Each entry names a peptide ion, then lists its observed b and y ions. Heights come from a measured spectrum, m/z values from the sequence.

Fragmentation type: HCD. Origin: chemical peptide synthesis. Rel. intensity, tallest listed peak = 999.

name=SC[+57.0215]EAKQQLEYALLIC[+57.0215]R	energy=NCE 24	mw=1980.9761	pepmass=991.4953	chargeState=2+
ProductMz | height | annotation
175.119 | 122 | y1+
248.070 | 198 | b2+
335.150 | 303 | y2+
377.113 | 238 | b3+
448.150 | 470 | b4+
448.234 | 396 | y3+
561.318 | 338 | y4+
576.245 | 127 | b5+
674.402 | 216 | y5+
704.303 | 348 | b6+
745.439 | 233 | y6+
767.924 | 427 | y12++
803.443 | 660 | y13++
832.362 | 220 | b7+
867.964 | 207 | y14++
908.502 | 449 | y7+
945.446 | 249 | b8+
947.979 | 96 | y15++
1037.545 | 421 | y8+
1074.488 | 248 | b9+
1150.629 | 519 | y9+
1237.552 | 151 | b10+
1278.688 | 594 | y10+
1308.589 | 158 | b11+
1406.746 | 999 | y11+
1421.673 | 256 | b12+
1647.841 | 222 | b14+
$$$$

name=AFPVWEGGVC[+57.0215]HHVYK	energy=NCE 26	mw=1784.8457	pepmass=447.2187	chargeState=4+
ProductMz | height | annotation
147.113 | 150 | y1+
219.113 | 385 | b2+
281.803 | 13 | y6+++
310.176 | 257 | y2+
314.825 | 27 | y7+++
316.166 | 97 | b3+
333.832 | 77 | y8+++
342.185 | 31 | y5++
352.840 | 105 | y9+++
409.245 | 55 | y3+
415.234 | 67 | b4+
422.200 | 255 | y6++
457.880 | 44 | y11+++
471.734 | 105 | y7++
490.903 | 14 | y12+++
500.245 | 186 | y8++
523.254 | 999 | y13+++
528.756 | 971 | y9++
546.303 | 134 | y4+
572.277 | 39 | y14+++
593.277 | 286 | y10++
601.313 | 77 | b5+
683.362 | 100 | y5+
686.317 | 978 | y11++
735.851 | 235 | y12++
843.393 | 123 | y6+
844.399 | 53 | b8+
942.461 | 20 | y7+
999.483 | 20 | y8+
1056.504 | 86 | y9+
1185.547 | 25 | y10+
$$$$

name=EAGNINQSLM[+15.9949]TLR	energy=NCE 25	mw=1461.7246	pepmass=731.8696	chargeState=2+
ProductMz | height | annotation
175.119 | 323 | y1+
201.087 | 89 | b2+
258.108 | 43 | b3+
288.203 | 151 | y2+
372.151 | 373 | b4+
389.251 | 396 | y3+
432.734 | 13 | y7++
485.235 | 335 | b5+
489.755 | 62 | y8++
536.286 | 370 | y4+
546.298 | 73 | y9++
599.278 | 71 | b6+
603.319 | 43 | y10++
631.830 | 170 | y11++
649.370 | 252 | y5+
667.348 | 50 | y12++
727.337 | 59 | b7+
736.402 | 642 | y6+
814.369 | 15 | b8+
864.461 | 383 | y7+
927.453 | 13 | b9+
978.504 | 999 | y8+
1091.588 | 187 | y9+
1175.536 | 5 | b11+
1205.631 | 24 | y10+
1262.652 | 50 | y11+
1288.620 | 10 | b12+
$$$$

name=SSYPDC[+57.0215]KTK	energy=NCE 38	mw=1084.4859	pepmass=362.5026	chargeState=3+
ProductMz | height | annotation
147.113 | 999 | y1+
175.071 | 347 | b2+
248.160 | 420 | y2+
268.647 | 96 | y4++
374.687 | 244 | y6++
376.255 | 237 | y3+
536.286 | 697 | y4+
651.313 | 836 | y5+
748.366 | 274 | y6+
$$$$

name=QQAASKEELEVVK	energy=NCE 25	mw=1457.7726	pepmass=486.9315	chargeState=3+
ProductMz | height | annotation
147.113 | 146 | y1+
173.128 | 7 | y3++
246.181 | 50 | y2+
257.124 | 48 | b2+
294.192 | 27 | y5++
345.250 | 53 | y3+
423.234 | 10 | y7++
474.292 | 130 | y4+
530.798 | 464 | y9++
557.772 | 9 | b10++
566.316 | 500 | y10++
587.376 | 125 | y5+
601.835 | 999 | y11++
607.307 | 17 | b11++
656.841 | 22 | b12++
665.864 | 40 | y12++
716.419 | 110 | y6+
845.461 | 117 | y7+
973.556 | 11 | y8+
1060.589 | 7 | y9+
$$$$

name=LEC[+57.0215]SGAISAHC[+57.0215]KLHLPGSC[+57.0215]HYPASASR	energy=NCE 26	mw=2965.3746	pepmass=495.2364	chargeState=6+
ProductMz | height | annotation
167.098 | 18 | y3++
175.119 | 58 | y1+
210.614 | 42 | y4++
243.134 | 232 | b2+
262.151 | 252 | y2+
294.659 | 281 | y6++
333.188 | 250 | y3+
376.190 | 56 | y7++
403.165 | 69 | b3+
420.220 | 414 | y4+
430.528 | 98 | y12+++
444.720 | 16 | y8++
468.223 | 24 | y13+++
490.197 | 23 | b4+
491.257 | 152 | y5+
547.218 | 175 | b5+
588.310 | 999 | y6+
592.296 | 26 | b16+++
594.302 | 43 | y16+++
596.762 | 33 | y11++
611.303 | 39 | b17+++
618.255 | 165 | b6+
645.288 | 420 | y12++
693.332 | 54 | y18+++
693.657 | 46 | b19+++
731.339 | 47 | b7+
739.343 | 53 | b20+++
746.021 | 55 | y20+++
751.373 | 36 | y7+
$$$$

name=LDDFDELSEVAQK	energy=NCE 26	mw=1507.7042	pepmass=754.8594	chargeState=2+
ProductMz | height | annotation
147.113 | 180 | y1+
229.118 | 421 | b2+
275.171 | 166 | y2+
344.145 | 763 | b3+
346.208 | 562 | y3+
445.277 | 246 | y4+
491.214 | 125 | b4+
509.756 | 5 | y9++
574.320 | 232 | y5+
583.290 | 29 | y10++
606.241 | 231 | b5+
640.804 | 31 | y11++
661.352 | 999 | y6+
698.317 | 16 | y12++
735.283 | 231 | b6+
774.436 | 622 | y7+
848.367 | 125 | b7+
903.478 | 462 | y8+
935.399 | 54 | b8+
1018.505 | 835 | y9+
1064.442 | 49 | b9+
1163.510 | 58 | b10+
1165.573 | 281 | y10+
1234.547 | 25 | b11+
1280.600 | 415 | y11+
1362.606 | 20 | b12+
1395.627 | 209 | y12+
$$$$

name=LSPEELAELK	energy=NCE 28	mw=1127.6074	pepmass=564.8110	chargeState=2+
ProductMz | height | annotation
147.113 | 15 | y1+
201.123 | 70 | b2+
260.197 | 49 | y2+
389.239 | 7 | y3+
416.227 | 1 | y7++
460.277 | 19 | y4+
464.753 | 999 | y8++
508.269 | 55 | y9++
573.361 | 19 | y5+
702.403 | 62 | y6+
831.446 | 57 | y7+
928.499 | 189 | y8+
1015.531 | 24 | y9+
$$$$

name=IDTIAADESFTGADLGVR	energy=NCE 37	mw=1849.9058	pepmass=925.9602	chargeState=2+
ProductMz | height | annotation
175.119 | 284 | y1+
229.118 | 515 | b2+
274.187 | 25 | y2+
330.166 | 643 | b3+
331.209 | 127 | y3+
443.250 | 17 | b4+
444.293 | 999 | y4+
514.287 | 26 | b5+
559.320 | 84 | y5+
585.324 | 9 | b6+
630.357 | 46 | y6+
687.378 | 220 | y7+
700.351 | 7 | b7+
788.426 | 247 | y8+
935.495 | 200 | y9+
1022.527 | 384 | y10+
1151.569 | 337 | y11+
1266.596 | 312 | y12+
1337.633 | 395 | y13+
1408.670 | 427 | y14+
1521.754 | 32 | y15+
1622.802 | 8 | y16+
1737.829 | 6 | y17+
$$$$

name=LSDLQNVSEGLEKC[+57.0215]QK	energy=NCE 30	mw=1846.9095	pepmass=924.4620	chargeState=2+
ProductMz | height | annotation
147.113 | 45 | y1+
201.123 | 53 | b2+
275.171 | 50 | y2+
316.150 | 484 | b3+
429.234 | 114 | b4+
435.202 | 259 | y3+
557.293 | 143 | b5+
563.297 | 198 | y4+
671.336 | 116 | b6+
692.340 | 129 | y5+
710.348 | 113 | y12++
766.891 | 226 | y13++
770.404 | 158 | b7+
824.404 | 142 | y14++
862.445 | 334 | y7+
867.920 | 131 | y15++
991.488 | 139 | y8+
1043.500 | 44 | b10+
1078.520 | 999 | y9+
1177.588 | 231 | y10+
1291.631 | 350 | y11+
1419.690 | 112 | y12+
$$$$